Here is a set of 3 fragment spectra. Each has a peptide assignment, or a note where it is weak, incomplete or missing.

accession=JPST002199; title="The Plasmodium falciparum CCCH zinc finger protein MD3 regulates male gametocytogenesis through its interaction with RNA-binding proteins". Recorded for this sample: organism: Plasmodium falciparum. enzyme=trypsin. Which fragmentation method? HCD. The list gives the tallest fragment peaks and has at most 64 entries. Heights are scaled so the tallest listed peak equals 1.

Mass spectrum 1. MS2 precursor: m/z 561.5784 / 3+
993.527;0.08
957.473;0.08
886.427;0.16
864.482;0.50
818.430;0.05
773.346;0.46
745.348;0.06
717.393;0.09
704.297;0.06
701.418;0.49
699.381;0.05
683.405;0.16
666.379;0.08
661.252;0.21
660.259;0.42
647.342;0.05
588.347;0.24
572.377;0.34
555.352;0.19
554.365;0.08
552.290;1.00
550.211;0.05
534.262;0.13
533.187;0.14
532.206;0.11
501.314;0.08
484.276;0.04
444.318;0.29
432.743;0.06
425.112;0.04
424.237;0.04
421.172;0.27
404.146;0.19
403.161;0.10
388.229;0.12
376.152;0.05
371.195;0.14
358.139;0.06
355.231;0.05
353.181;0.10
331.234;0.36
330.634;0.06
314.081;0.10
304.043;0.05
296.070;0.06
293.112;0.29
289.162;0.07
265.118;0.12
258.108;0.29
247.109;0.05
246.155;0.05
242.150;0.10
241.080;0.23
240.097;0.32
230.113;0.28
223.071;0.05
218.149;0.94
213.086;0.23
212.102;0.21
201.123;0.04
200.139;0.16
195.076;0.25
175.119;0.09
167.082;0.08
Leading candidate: unknown

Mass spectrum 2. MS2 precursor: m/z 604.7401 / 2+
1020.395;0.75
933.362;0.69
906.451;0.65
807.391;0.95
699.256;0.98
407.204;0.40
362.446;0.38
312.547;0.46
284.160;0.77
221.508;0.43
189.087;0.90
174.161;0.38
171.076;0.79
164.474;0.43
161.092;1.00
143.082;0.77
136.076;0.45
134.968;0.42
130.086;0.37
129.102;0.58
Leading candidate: TSC[+57.0215]SYC[+57.0215]TMAK
Assignment confidence: 55%
Identified fragments:
* 1020.395 = y_8
* 189.087 = b_2
* 129.102 = y_1-H2O
* 130.086 = y_1-NH3
* 171.076 = b_2-H2O
* 161.092 = a_2
* 136.076 = imm Y

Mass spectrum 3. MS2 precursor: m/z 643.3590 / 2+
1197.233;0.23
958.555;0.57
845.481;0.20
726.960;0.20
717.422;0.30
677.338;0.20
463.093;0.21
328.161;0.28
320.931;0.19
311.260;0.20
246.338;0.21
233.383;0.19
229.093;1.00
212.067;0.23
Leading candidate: NNVLQVESVGVK
Assignment confidence: 90%
Monoisotopic mass: 1284.7038 Da
Error: -0.2 ppm
Residues the ladder does not order: L4-K12
Identified fragments:
* 958.555 = y_9
* 229.093 = b_2
* 328.161 = b_3
* 212.067 = b_2-NH3